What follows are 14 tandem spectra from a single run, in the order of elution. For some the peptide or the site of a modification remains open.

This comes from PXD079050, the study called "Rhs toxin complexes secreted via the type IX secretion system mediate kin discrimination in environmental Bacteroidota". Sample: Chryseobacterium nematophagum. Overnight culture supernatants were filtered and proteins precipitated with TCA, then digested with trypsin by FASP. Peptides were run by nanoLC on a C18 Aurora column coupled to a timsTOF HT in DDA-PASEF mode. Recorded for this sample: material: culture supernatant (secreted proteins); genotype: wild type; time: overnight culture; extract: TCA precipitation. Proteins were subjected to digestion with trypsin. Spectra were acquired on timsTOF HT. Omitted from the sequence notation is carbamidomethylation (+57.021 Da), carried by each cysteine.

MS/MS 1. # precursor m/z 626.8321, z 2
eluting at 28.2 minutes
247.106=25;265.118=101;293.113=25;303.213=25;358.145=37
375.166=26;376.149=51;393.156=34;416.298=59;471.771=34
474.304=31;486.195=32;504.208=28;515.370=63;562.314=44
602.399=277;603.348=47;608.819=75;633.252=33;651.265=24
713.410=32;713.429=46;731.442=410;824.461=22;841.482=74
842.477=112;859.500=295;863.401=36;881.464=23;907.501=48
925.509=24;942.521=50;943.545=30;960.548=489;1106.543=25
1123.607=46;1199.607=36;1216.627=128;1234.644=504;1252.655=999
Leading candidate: EYTQESVLRK
Probability: 99%
Calculated mass: 1251.6459 Da
Protein's organism: Chryseobacterium nematophagum
Observed mass: 1251.650 Da
Ions assigned: 1252.66 is prec, 960.55 is y8, 731.44 is y6, 859.50 is y7, 602.40 is y5, 842.48 is y7-NH3, 265.12 is a2, 841.48 is y7-H2O, 515.37 is y4, 416.30 is y3, 376.15 is b3-H2O, 713.43 is y6-H2O, 1123.61 is y9, 562.31 is y9++, 471.77 is y8-H2O++, 633.25 is b5-H2O, 504.21 is b4-H2O, 293.11 is b2, 1106.54 is b9, 303.21 is y2, 651.27 is b5

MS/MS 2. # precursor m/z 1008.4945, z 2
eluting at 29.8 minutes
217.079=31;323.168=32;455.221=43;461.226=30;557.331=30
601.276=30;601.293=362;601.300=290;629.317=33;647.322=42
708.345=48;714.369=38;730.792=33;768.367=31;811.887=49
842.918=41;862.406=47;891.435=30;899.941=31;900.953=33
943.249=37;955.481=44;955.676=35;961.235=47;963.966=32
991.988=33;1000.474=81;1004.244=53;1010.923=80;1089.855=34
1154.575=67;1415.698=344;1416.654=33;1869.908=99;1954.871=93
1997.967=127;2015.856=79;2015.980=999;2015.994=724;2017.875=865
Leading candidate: AKTCSVNTPTGNAIPTANAGA
Probability: 90%
Calculated mass: 2014.9742 Da
Observed mass: 2014.974 Da
Ions assigned: 2015.98 is prec, 601.29 is y7, 1415.70 is b14, 1869.91 is b19, 1154.58 is y13, 708.35 is b14++, 862.41 is b8, 455.22 is internal PTANA, 647.32 is b6, 842.92 is b17++, 714.37 is y8, 963.97 is b20++, 899.94 is b18++, 891.44 is b18-NH3++

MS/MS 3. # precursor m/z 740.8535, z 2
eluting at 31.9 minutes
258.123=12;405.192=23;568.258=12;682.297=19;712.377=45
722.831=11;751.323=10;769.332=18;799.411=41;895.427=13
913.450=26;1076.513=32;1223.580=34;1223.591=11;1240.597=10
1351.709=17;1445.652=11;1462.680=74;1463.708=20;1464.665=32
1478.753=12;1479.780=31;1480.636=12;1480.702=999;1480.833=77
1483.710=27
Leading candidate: not identified
Observed mass: 1479.692 Da

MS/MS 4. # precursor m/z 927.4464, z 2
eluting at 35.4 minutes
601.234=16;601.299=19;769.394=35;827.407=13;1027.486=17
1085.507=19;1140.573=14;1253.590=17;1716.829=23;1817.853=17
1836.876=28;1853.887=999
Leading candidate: HQ[Deamidated]GYNILSGNPAYQYK
Probability: 60%
Also possible: HQGYN[Deamidated]ILSGNPAYQYK [30%]
The fragments leave the site open.
Protein's organism: Chryseobacterium nematophagum
Observed mass: 1852.878 Da
Ions assigned for the first candidate: 1853.89 is prec, 769.39 is y6, 1716.83 is y15, 1085.51 is b10, 601.30 is y4, 1027.49 is y9, 1253.59 is b12, 601.23 is b5, 1140.57 is y10, 827.41 is b7

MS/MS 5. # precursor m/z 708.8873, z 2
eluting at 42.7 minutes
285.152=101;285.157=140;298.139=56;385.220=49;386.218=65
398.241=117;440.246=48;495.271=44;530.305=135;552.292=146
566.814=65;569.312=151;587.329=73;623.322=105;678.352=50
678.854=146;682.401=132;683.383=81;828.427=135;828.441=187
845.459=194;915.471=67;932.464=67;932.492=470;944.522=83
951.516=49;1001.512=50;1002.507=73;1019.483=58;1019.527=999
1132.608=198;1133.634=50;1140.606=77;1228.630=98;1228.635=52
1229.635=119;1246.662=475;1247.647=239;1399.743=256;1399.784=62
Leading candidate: no peptide assigned
Observed mass: 1415.760 Da

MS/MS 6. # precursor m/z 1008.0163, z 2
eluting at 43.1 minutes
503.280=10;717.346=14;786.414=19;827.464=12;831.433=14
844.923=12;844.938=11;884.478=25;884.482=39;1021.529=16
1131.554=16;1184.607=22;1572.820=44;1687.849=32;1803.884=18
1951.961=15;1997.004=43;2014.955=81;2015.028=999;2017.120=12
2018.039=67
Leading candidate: VIDN[Deamidated]GFAIYHGPINQ[Deamidated]NLK
Probability: 50%
Also possible: VIDN[Deamidated]GFAIYHGPINQN[Deamidated]LK [30%]; VIDN[Deamidated]GFAIYHGPIN[Deamidated]QNLK [5%]
The fragments leave the site open.
Protein's organism: Chryseobacterium nematophagum
Observed mass: 2014.018 Da
Ions assigned for the first candidate: 2015.03 is prec, 1572.82 is y14, 884.48 is y8, 1687.85 is y15, 1184.61 is y10, 1131.55 is b10, 1021.53 is y9, 831.43 is b8, 827.46 is y7, 503.28 is y4

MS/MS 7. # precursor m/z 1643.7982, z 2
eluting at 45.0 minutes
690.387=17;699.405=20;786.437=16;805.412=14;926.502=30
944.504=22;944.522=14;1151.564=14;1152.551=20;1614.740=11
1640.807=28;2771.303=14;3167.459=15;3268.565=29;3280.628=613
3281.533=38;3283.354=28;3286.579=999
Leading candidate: ISNSIAISSAPNSSAFIDASSNPSYN[Deamidated]GTTNIGK
Probability: 45%
Also possible: ISNSIAISSAPNSSAFIDASSNPSYNGTTNIGK at M+1 [10%]
The 1 Da shift has two readings: isotope or deamidation.
Observed mass: 3285.582 Da
Ions assigned for the first candidate: 3286.58 is prec, 926.50 is b10-H2O, 944.50 is b10, 1152.55 is y11, 699.41 is b7, 690.39 is y7, 786.44 is b8, 805.41 is y8

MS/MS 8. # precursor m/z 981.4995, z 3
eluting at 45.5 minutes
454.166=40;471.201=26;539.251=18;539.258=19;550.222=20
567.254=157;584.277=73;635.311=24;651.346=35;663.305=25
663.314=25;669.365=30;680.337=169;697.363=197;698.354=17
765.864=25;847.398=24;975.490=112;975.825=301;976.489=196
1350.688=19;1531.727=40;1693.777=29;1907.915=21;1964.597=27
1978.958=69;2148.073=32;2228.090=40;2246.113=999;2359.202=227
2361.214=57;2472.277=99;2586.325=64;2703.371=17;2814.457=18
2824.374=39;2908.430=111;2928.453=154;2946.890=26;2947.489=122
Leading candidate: QNNNLIPGIATLYPHKYDIDANNQ[Deamidated]SK
Probability: 30%
Also possible: QNNNLIPGIATLYPHKYDIDANN[Deamidated]QSK [25%]; QNNNLIPGIATLYPHKYDIDAN[Deamidated]NQSK [25%]
The fragments leave the site open.
Observed mass: 2941.477 Da
Ions assigned for the first candidate: 2246.11 is y20, 975.83 is prec-NH3+++, 2359.20 is y21, 697.36 is b6, 680.34 is b6-NH3, 567.25 is b5-NH3, 975.49 is prec-H2O+++, 2472.28 is y22, 584.28 is b5, 1978.96 is y17, 2586.33 is y23, 454.17 is b4-NH3, 2228.09 is y20-H2O, 669.37 is a6, 1693.78 is y14, 471.20 is b4, 765.86 is y13++, 847.40 is y14++, 1907.92 is y16, 1350.69 is y24++

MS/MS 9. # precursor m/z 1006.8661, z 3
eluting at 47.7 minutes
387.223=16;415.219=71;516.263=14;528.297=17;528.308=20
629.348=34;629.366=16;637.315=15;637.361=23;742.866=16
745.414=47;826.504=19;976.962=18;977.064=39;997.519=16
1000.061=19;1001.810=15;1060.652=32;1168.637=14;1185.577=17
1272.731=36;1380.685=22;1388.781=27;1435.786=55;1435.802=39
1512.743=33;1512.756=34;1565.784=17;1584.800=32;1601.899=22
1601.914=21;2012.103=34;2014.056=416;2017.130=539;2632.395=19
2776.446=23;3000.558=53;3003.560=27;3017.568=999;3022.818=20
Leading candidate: ELGSPSQKSDDGVLVAYPN[Deamidated]PAKDYLIIK
Probability: 85%
Calculated mass: 3017.5597 Da
Observed mass: 3017.576 Da
Ions assigned: 1435.79 is y12, 1272.73 is y11, 1512.76 is b15, 2776.45 is y26, 2632.40 is y24, 1565.78 is b16-H2O, 1185.58 is b23++

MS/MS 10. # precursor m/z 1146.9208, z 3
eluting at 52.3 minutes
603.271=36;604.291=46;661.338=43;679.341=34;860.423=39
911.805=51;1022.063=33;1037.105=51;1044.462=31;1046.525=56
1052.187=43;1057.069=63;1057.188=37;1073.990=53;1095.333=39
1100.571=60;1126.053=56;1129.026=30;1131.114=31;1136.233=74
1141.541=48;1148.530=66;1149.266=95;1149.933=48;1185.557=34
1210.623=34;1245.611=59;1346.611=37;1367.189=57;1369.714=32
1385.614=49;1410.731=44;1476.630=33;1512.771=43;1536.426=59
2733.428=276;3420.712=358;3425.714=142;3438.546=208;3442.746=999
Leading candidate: TGLFSNSPTNYGSAVVLTCGSN[Deamidated]GNKLTLPAAGLR
Probability: 30%
Also possible: TGLFSNSPTNYGSAVVLTCGSNGN[Deamidated]KLTLPAAGLR [5%]
The fragments leave the site open.
Observed mass: 3437.741 Da
Ions assigned for the first candidate: 1057.07 is y21++, 1100.57 is y22++, 603.27 is b6-NH3, 1210.62 is y24++

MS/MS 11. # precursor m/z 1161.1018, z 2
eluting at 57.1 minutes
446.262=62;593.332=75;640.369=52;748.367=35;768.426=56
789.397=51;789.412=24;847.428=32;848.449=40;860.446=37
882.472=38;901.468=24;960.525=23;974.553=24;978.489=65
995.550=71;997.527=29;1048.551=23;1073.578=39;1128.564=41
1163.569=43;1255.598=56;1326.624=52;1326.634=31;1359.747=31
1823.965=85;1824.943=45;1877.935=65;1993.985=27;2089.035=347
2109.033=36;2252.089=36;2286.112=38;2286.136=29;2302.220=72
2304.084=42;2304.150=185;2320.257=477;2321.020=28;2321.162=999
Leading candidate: VLN[Deamidated]ALQQNIANYEQQFGEIK
Probability: 65%
Also possible: VLNALQ[Deamidated]QNIANYEQQFGEIK [30%]
The fragments leave the site open.
Protein's organism: Chryseobacterium nematophagum
Observed mass: 2320.189 Da
Ions assigned for the first candidate: 593.33 is y5, 995.55 is b9, 978.49 is y8, 446.26 is y4, 768.43 is b7, 1255.60 is y10, 640.37 is b6, 882.47 is b8, 2109.03 is y18, 1326.63 is y11, 1993.99 is y17

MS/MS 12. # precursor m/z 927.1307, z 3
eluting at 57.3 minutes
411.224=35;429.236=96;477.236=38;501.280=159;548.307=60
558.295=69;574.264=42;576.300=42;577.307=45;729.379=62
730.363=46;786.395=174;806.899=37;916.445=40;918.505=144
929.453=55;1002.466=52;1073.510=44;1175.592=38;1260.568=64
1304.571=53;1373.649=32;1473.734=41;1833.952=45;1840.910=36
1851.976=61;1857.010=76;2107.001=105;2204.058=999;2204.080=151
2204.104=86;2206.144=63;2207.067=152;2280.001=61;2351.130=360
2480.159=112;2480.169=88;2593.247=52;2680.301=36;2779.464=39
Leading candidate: VSLEFPPTPIHQYFN[Deamidated]GIDHFYTR
Probability: 40%
Also possible: VSLEFPPTPIHQ[Deamidated]YFNGIDHFYTR [20%]; VSLEFPPTPIHQYFNGIDHFYTR at M+1 [10%]
Observed mass: 2778.370 Da
Ions assigned for the first candidate: 2204.06 is y18, 2351.13 is y19, 786.40 is internal PIHQYF, 2107.00 is y17, 429.24 is b4, 2480.17 is y20, 558.30 is b5-H2O, 548.31 is a5, 2593.25 is y21, 576.30 is b5, 477.24 is internal SLEF, 2680.30 is y22, 411.22 is b4-H2O

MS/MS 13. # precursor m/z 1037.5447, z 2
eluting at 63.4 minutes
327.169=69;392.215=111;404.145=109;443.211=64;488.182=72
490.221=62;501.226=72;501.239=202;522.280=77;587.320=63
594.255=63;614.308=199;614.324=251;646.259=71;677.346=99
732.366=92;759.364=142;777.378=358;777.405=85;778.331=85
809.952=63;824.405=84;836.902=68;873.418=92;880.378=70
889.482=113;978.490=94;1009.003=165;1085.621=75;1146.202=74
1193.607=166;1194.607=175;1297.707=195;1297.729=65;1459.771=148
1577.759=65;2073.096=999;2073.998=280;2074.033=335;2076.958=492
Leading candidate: NSGIQ[Deamidated]IYPNPVSDILNVTK at M+1
Probability: 45%
Also possible: N[Deamidated]SGIQIYPN[Deamidated]PVSDILNVTK [20%]; NSGIQ[Deamidated]IYPN[Deamidated]PVSDILNVTK [15%]
Observed mass: 2073.075 Da (M+1 peak)
Ions assigned for the first candidate: 777.38 is b7, 614.31 is b6, 1459.77 is y13, 759.36 is b7-H2O, 889.48 is y8, 1085.62 is y10, 501.23 is b5

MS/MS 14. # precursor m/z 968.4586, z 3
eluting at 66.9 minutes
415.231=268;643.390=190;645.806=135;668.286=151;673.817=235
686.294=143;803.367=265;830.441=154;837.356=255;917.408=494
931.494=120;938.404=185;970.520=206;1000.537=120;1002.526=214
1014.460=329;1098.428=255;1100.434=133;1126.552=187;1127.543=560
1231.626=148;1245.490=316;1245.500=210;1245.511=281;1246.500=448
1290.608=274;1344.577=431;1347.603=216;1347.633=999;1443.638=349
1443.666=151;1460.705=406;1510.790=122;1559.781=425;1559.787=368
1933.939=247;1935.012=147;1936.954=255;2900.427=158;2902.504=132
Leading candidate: VQ[Deamidated]M[Oxidation]DAIQNPLYGLVVFCTDCFGPNK
Probability: 45%
Also possible: VQM[Oxidation]DAIQ[Deamidated]NPLYGLVVFCTDCFGPNK [45%]; VQM[Oxidation]DAIQN[Deamidated]PLYGLVVFCTDCFGPNK [5%]
The fragments leave the site open.
Protein's organism: Chryseobacterium nematophagum
Observed mass: 2902.354 Da
Ions assigned for the first candidate: 1347.63 is b12, 1127.54 is b10, 917.41 is b8, 1344.58 is y11, 1559.78 is b14, 1460.71 is b13, 1443.64 is y12, 1014.46 is b9, 1290.61 is b11, 415.23 is y4, 803.37 is b7, 837.36 is y7, 1098.43 is y9, 1245.50 is y10, 938.40 is y8, 1443.67 is b13-NH3